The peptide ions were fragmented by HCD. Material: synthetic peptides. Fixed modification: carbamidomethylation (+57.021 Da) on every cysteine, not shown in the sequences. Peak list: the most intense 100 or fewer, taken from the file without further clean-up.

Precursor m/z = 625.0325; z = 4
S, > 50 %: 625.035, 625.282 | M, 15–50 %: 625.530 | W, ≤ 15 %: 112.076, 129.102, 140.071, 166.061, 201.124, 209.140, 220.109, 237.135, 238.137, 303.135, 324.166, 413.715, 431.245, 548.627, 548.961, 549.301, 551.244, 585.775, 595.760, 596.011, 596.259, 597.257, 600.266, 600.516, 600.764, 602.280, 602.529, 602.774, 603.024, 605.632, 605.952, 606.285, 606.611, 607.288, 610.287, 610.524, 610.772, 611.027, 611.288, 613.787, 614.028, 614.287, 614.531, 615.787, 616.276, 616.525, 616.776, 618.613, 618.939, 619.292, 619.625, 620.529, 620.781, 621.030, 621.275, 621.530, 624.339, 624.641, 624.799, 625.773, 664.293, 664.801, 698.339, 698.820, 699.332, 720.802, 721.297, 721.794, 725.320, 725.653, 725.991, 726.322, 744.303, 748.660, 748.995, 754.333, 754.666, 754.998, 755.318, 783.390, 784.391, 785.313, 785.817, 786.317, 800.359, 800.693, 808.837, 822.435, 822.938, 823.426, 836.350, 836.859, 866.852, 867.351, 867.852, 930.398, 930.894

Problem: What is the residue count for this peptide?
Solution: Length: 20 residues.

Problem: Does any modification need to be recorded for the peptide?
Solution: No.

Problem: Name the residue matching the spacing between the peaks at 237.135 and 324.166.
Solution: A gap of 87.031 fits serine (S), residue mass 87.032.

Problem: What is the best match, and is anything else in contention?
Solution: VHSGEKPFQCPECDKSYCIR - 0.99

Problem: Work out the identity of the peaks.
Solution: 209.140: a2 | 237.135: b2 | 238.137: b2 isotope | 324.166: b3 | 413.715: y6++ | 551.244: y8++ | 585.775: b10++ | 600.266: y19++++ | 600.516: y19++++ isotope | 600.764: y19++++ 2nd isotope | 620.529: prec-H2O++++ | 620.781: prec-NH3++++ | 621.030: prec-NH3++++ isotope | 621.275: prec-NH3++++ 2nd isotope | 621.530: prec-NH3++++ 3rd isotope | 625.035: prec++++ | 625.282: prec++++ isotope | 625.530: prec++++ 2nd isotope | 664.293: y10++ | 664.801: y10++ isotope | 698.339: y5 | 698.820: b12++ | 725.320: y17+++ | 725.653: y17+++ isotope | 725.991: y17+++ 2nd isotope | 726.322: y17+++ 3rd isotope | 744.303: y11++ | 754.333: y18+++ | 754.666: y18+++ isotope | 754.998: y18+++ 2nd isotope | 836.350: b14++ | 836.859: b14++ isotope | 930.398: y14++ | 930.894: y14++ isotope